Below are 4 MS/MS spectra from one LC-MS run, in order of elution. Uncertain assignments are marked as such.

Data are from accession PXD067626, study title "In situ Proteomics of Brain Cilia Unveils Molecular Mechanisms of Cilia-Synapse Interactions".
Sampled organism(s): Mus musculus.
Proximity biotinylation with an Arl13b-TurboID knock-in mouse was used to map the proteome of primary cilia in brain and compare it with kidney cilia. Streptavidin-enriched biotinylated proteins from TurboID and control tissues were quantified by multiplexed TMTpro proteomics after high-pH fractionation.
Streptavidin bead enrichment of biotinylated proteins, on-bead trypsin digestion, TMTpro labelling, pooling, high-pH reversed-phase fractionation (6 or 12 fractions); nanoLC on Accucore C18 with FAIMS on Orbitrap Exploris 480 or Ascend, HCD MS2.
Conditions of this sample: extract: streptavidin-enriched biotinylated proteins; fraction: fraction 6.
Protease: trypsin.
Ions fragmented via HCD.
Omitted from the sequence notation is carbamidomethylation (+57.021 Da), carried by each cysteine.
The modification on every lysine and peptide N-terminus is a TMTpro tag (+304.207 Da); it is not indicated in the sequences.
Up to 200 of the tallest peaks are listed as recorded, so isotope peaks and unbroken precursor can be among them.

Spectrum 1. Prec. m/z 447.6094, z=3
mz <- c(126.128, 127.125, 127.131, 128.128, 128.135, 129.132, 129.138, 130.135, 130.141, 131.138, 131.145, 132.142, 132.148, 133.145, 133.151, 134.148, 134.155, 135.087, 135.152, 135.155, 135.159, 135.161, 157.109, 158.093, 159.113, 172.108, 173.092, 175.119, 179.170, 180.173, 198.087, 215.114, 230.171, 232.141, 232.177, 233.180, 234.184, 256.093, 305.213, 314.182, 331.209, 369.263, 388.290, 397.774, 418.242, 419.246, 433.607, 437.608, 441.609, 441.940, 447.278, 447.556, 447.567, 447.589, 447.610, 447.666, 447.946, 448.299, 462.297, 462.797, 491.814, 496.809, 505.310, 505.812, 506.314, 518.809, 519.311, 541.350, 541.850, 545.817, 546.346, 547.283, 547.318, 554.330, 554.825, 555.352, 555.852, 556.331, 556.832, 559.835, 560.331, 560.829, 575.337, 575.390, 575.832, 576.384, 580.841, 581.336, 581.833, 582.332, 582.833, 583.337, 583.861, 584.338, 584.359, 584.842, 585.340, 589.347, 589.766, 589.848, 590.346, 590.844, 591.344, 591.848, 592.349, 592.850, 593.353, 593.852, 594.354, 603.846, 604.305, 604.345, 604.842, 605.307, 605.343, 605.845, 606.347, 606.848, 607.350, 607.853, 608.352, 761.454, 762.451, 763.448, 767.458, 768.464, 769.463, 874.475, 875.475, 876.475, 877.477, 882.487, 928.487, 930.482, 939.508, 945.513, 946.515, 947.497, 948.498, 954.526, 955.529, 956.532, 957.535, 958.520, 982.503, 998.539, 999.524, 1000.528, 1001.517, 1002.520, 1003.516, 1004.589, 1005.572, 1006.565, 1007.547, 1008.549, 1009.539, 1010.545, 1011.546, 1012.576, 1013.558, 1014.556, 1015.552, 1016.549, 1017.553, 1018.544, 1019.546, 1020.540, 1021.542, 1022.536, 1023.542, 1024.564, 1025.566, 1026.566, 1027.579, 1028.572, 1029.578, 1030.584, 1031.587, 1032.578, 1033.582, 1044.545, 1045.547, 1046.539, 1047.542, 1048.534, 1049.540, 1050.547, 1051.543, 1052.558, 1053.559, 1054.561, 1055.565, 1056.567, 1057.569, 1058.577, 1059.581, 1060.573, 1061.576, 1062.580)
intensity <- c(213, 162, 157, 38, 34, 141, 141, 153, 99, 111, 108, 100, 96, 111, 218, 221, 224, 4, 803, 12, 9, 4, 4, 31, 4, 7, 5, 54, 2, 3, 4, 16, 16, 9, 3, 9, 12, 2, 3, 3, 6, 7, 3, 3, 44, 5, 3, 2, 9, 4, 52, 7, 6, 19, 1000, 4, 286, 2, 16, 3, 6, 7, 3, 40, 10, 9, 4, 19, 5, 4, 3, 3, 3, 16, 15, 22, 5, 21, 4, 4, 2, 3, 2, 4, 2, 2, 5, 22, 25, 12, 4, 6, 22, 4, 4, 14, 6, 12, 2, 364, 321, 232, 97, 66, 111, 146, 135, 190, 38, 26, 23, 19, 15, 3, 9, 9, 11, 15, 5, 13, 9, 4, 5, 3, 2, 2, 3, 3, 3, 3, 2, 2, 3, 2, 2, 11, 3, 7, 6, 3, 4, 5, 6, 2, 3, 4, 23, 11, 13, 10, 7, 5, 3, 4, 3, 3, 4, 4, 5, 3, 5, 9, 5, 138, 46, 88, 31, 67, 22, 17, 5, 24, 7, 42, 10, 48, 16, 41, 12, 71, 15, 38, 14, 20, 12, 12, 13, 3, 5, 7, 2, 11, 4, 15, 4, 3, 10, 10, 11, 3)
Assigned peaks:
ion	m/z
y(1) +R	175.12
y(2) +G	232.14
y(3) +V	331.21
y(4) +S	418.24
y(5) +E	547.28
y(6) +G	604.31
b(1)^2 +K	369.26
b(2)^2 +G	397.77
b(3)^2 +E	462.30
b(4)^2 +S	505.81
b(5)^2 +V	555.35
b(6)^2 +G	583.86
y(1)-H2O	157.11
y(1)-NH3	158.09
y(2)-NH3	215.11
y(3)-NH3	314.18
b(4)-H2O^2	496.81
b(5)-H2O^2	546.35
b(6)-NH3^2	575.34
prec-H2O^3	441.61
prec^3	447.61
tag ion	305.21
reporter ion	126.13
reporter ion	127.13
reporter ion	127.13
reporter ion	128.13
reporter ion	128.14
reporter ion	129.13
reporter ion	129.14
reporter ion	130.14
reporter ion	130.14
reporter ion	131.14
reporter ion	131.15
reporter ion	132.14
reporter ion	132.15
reporter ion	133.15
reporter ion	133.15
reporter ion	134.15
reporter ion	134.16
reporter ion	135.15
reporter ion	135.16
reporter ion	135.16
reporter ion	135.16
y(4) 13C	419.25
prec-H2O^3 13C	441.94
prec^3 13C	447.95
b(3)^2 13C	462.80
b(4)^2 13C	506.31
b(5)^2 13C	555.85
b(6)^2 13C	584.36
y(6) 13C	605.31
Candidates:
1. KGESVGR - good, 90%
Matched intensity: 59%
Bonds covered: 6 of 6
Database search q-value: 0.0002

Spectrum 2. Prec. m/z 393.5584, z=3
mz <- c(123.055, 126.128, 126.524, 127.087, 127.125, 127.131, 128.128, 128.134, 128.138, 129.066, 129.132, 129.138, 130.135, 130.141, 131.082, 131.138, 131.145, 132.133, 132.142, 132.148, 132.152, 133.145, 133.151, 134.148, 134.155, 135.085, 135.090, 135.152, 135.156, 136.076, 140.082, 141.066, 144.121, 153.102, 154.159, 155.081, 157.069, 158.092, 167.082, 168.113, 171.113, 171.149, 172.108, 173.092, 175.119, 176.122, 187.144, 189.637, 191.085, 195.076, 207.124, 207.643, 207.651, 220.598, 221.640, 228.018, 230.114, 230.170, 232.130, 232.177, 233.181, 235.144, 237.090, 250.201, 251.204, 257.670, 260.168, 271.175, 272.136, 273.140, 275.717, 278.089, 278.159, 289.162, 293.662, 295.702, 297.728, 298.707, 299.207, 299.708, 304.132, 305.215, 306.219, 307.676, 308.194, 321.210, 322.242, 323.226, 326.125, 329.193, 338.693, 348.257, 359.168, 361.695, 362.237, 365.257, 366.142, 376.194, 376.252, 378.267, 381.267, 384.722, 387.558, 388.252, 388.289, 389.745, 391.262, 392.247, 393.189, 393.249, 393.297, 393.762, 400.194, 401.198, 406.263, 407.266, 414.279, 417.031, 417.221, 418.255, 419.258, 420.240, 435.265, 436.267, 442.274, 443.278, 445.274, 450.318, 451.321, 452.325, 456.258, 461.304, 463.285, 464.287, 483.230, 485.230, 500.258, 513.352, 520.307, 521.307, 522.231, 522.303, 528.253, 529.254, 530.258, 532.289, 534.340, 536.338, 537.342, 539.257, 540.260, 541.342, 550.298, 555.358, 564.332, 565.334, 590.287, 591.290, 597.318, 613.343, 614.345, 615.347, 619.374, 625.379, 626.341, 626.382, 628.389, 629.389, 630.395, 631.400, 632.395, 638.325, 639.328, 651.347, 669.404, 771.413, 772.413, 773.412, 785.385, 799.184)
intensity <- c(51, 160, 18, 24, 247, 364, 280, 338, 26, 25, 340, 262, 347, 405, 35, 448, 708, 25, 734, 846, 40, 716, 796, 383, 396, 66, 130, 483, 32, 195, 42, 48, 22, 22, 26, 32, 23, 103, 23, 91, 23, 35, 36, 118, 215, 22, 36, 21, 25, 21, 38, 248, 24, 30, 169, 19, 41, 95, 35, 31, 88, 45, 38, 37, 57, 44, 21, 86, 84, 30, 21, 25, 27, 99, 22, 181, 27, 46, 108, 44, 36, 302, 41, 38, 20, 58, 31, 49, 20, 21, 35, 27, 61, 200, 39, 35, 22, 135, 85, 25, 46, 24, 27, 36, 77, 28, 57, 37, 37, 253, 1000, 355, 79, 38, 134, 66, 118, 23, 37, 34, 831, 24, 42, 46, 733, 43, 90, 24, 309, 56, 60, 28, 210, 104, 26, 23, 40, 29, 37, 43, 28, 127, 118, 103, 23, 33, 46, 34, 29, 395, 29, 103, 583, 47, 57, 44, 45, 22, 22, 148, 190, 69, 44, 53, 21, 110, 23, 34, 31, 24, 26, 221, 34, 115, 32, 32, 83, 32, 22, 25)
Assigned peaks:
ion	m/z
y(1) +R	175.12
y(3) +GG	289.16
y(4) +S	376.19
y(5) +Y	539.26
y(6) +V	638.33
b(1) +H	442.27
b(1)^2	221.64
b(2) +V	541.34
b(2)^2	271.18
y(1)-NH3	158.09
y(3)-NH3	272.14
y(4)-NH3	359.17
y(5)-NH3	522.23
a(1)	414.28
a(2)	513.35
prec-H2O^3	387.56
imm. Y	136.08
tag ion	305.22
reporter ion	126.13
reporter ion	127.13
reporter ion	127.13
reporter ion	128.13
reporter ion	128.13
reporter ion	128.14
reporter ion	129.13
reporter ion	129.14
reporter ion	130.14
reporter ion	130.14
reporter ion	131.14
reporter ion	131.15
reporter ion	132.13
reporter ion	132.14
reporter ion	132.15
reporter ion	132.15
reporter ion	133.15
reporter ion	133.15
reporter ion	134.15
reporter ion	134.16
reporter ion	135.15
reporter ion	135.16
y(1) 13C	176.12
y(3)-NH3 13C	273.14
tag ion 13C	306.22
b(1) 13C	443.28
y(5) 13C	540.26
y(6) 13C	639.33
Candidates:
1. HVVYSGGR - firm, 98%
Matched intensity: 54%
Bonds covered: 6 of 7
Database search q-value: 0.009

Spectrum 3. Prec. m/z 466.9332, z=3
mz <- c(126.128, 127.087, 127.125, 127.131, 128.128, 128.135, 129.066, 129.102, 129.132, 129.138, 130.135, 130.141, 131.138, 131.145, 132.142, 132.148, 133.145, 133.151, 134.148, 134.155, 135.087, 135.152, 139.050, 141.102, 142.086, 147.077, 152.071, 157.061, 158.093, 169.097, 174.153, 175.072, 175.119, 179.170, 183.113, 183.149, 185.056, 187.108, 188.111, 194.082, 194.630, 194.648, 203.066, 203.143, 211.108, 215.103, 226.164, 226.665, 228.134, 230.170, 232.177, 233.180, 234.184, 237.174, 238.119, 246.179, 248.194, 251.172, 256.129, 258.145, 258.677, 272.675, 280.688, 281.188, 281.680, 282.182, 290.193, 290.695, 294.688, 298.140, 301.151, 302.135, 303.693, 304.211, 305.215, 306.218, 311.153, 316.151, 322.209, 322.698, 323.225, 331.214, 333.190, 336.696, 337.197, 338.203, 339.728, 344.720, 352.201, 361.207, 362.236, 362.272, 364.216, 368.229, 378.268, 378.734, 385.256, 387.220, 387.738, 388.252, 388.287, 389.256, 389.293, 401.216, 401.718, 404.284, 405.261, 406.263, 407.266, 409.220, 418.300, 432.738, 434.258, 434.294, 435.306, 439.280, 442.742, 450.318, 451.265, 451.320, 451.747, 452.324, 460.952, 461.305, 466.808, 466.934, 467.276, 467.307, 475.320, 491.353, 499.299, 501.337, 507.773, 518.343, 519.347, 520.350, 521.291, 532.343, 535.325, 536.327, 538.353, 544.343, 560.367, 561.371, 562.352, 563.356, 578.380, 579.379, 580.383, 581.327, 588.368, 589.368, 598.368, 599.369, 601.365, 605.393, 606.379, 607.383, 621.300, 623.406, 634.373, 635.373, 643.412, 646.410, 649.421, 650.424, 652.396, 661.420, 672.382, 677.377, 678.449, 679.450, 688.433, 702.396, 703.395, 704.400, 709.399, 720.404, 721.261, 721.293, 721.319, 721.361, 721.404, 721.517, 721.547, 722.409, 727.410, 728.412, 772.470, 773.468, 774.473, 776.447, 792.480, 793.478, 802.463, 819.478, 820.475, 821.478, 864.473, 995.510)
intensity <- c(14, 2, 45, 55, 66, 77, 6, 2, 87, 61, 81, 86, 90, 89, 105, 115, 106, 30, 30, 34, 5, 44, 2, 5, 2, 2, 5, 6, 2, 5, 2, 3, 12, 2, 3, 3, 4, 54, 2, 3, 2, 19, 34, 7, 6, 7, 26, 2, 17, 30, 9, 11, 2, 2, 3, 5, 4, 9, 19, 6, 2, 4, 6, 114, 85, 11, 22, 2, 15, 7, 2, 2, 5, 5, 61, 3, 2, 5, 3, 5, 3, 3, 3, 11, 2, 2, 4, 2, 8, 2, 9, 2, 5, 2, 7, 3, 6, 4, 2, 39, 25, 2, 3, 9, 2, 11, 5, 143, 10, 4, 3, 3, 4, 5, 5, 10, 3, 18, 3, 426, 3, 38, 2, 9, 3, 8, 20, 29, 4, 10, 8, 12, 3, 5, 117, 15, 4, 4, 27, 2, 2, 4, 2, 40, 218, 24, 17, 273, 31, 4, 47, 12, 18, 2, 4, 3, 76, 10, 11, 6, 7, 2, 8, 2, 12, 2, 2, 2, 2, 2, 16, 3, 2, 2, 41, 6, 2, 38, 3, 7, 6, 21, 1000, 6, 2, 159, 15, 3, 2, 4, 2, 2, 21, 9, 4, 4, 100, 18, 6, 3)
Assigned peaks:
ion	m/z
y(1) +R	175.12
y(3) +PI	385.26
y(4) +N	499.30
y(5) +V	598.37
y(6) +E	727.41
y(7) +H	864.47
y(7)^2	432.74
y(8) +M	995.51
b(1) +V	404.28
b(2) +M	535.33
b(3) +H	672.38
b(3)^2	336.70
b(4)^2 +E	401.22
b(6)^2 +VN	507.77
y(1)-NH3	158.09
y(3)-NH3	368.23
y(6)-H2O	709.40
prec^3	466.93
tag ion	305.22
reporter ion	126.13
reporter ion	127.13
reporter ion	127.13
reporter ion	128.13
reporter ion	128.14
reporter ion	129.13
reporter ion	129.14
reporter ion	130.14
reporter ion	130.14
reporter ion	131.14
reporter ion	131.15
reporter ion	132.14
reporter ion	132.15
reporter ion	133.15
reporter ion	133.15
reporter ion	134.15
reporter ion	134.16
reporter ion	135.15
tag ion 13C	306.22
b(3)^2 13C	337.20
b(4)^2 13C	401.72
b(2) 13C	536.33
y(5) 13C	599.37
y(6) 13C	728.41
Candidates:
1. VMHEVNPIR - fair, 80%
2. TISFRMSPR - speculative, 5%
3. none of these - speculative, 15%
The evidence is split between these peptides.

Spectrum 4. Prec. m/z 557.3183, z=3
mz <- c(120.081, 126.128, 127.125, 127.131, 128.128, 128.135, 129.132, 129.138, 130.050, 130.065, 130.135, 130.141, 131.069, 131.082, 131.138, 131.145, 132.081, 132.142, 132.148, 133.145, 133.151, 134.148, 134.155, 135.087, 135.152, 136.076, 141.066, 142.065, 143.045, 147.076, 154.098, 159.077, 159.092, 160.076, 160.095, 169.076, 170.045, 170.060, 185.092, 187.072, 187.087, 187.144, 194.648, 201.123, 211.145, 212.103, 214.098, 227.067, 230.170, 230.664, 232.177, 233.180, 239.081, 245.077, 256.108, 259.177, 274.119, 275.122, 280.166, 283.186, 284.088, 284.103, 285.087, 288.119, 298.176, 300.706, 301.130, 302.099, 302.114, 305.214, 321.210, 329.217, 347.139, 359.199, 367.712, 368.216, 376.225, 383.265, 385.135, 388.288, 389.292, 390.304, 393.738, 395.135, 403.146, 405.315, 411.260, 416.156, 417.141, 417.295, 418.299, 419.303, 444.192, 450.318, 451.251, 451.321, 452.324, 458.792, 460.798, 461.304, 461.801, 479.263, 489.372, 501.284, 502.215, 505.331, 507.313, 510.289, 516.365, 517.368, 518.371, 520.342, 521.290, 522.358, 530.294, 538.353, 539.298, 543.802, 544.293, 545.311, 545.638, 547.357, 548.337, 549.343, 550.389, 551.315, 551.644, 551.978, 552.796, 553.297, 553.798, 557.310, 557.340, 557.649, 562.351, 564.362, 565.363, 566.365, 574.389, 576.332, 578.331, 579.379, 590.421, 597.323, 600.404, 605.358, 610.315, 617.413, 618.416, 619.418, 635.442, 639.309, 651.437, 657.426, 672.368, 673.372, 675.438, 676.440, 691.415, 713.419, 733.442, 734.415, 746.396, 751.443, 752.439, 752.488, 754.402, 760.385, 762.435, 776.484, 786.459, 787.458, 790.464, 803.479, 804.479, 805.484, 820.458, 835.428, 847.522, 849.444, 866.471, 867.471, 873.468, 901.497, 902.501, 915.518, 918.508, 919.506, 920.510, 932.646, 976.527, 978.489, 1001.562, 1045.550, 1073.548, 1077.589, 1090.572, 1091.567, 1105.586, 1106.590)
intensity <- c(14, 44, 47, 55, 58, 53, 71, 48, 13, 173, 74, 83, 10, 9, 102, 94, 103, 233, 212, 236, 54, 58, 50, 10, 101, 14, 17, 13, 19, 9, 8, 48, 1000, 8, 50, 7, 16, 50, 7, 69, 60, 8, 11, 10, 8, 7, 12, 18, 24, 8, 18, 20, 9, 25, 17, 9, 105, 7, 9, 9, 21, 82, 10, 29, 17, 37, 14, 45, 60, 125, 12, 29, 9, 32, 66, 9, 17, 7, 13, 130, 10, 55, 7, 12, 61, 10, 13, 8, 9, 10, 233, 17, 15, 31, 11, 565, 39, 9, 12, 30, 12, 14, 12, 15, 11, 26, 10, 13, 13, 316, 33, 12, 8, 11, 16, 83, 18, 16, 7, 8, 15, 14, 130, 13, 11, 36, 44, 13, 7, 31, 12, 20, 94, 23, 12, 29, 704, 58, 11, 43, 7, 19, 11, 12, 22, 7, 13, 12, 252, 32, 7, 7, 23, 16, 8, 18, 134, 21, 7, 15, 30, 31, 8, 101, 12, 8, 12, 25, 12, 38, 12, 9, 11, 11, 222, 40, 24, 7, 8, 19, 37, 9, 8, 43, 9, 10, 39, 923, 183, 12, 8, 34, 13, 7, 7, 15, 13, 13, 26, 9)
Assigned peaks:
ion	m/z
y(1) +K	451.32
y(2) +N	565.36
y(2)^2	283.19
y(3) +W	751.44
y(3)^2	376.23
y(4) +D	866.47
b(1) +I	418.30
b(2) +V	517.37
b(3) +T	618.42
b(4) +G	675.44
b(5) +E	804.48
b(6) +D	919.51
b(7) +W	1105.59
y(2)-H2O	547.36
y(2)-NH3	548.34
y(3)-NH3	734.42
y(3)-NH3^2	367.71
y(4)-NH3	849.44
y(5)-NH3	978.49
b(3)-H2O	600.40
b(4)-H2O	657.43
b(6)-H2O	901.50
a(1)	390.30
a(2)	489.37
a(3)	590.42
a(5)	776.48
a(7)	1077.59
prec-H2O^3	551.32
prec-NH3^3	551.64
TG-CO internal	131.08
TG-H2O internal	141.07
TG internal	159.08
GE internal	187.07
VT internal	201.12
ED-H2O internal	227.07
ED internal	245.08
DW-CO internal	274.12
GED-H2O internal	284.09
TGE internal	288.12
WN internal	301.13
GED internal	302.10
DW internal	302.11
TGED internal	403.15
DWN internal	416.16
imm. W	159.09
tag ion	305.21
reporter ion	126.13
reporter ion	127.13
reporter ion	127.13
reporter ion	128.13
reporter ion	128.14
reporter ion	129.13
reporter ion	129.14
reporter ion	130.14
reporter ion	130.14
reporter ion	131.14
reporter ion	131.15
reporter ion	132.14
reporter ion	132.15
reporter ion	133.15
reporter ion	133.15
reporter ion	134.15
reporter ion	134.16
reporter ion	135.15
imm. W 13C	160.10
DW-CO internal 13C	275.12
y(3)-NH3^2 13C	368.22
b(1) 13C	419.30
y(1) 13C	452.32
b(2) 13C	518.37
y(2)-NH3 13C	549.34
prec-NH3^3 13C	551.98
y(2) 13C	566.37
b(3) 13C	619.42
b(4) 13C	676.44
b(5) 13C	805.48
y(4) 13C	867.47
b(6)-H2O 13C	902.50
b(6) 13C	920.51
b(7) 13C	1106.59
Candidates:
1. IVTGEDWNK - firm, 99%
Matched intensity: 77%
Bonds covered: 8 of 8
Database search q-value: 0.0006